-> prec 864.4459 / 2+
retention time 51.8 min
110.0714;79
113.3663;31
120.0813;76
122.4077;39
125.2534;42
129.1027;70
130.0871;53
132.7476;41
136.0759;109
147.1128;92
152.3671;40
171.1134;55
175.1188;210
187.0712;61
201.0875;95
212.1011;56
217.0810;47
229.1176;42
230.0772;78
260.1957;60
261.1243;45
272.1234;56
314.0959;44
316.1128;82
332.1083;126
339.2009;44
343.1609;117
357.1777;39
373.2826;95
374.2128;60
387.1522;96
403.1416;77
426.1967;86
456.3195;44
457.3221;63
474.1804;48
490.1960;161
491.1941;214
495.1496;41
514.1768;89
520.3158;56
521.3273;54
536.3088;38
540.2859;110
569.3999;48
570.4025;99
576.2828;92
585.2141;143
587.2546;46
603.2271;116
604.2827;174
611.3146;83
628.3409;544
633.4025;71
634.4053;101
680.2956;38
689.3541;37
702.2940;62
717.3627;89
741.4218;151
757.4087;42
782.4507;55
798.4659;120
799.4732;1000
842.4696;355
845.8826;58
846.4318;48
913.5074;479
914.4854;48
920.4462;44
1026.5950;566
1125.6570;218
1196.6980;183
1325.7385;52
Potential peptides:
1. SEDAEAVLATIPLQDR	firm
Mass error: +2.0 ppm
Explained intensity: 48%
Observed mass: 1726.877 Da
Order not fixed by the main ion series: S1-E2, P12-D15
What each peak is: [(1026.5950, "y9"), (628.3409, "y5"), (913.5074, "y8"), (842.4696, "y7"), (1125.6570, "y10"), (175.1188, "y1"), (1196.6980, "y11"), (741.4218, "y6"), (585.2141, "b6-H2O"), (332.1083, "b3"), (603.2271, "b6"), (387.1522, "internal DAEA"), (201.0875, "internal AE"), (514.1768, "b5-H2O"), (611.3146, "y5-NH3"), (316.1128, "internal EDA"), (403.1416, "b4"), (702.2940, "b7"), (187.0712, "internal DA"), (272.1234, "internal AEA"), (171.1134, "internal AV"), (1325.7385, "y12"), (217.0810, "b2"), (314.0959, "b3-H2O"), (339.2009, "internal PLQ"), (357.1777, "internal LQD")]

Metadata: Digested with trypsin. Run on Q Exactive, fragmented with HCD.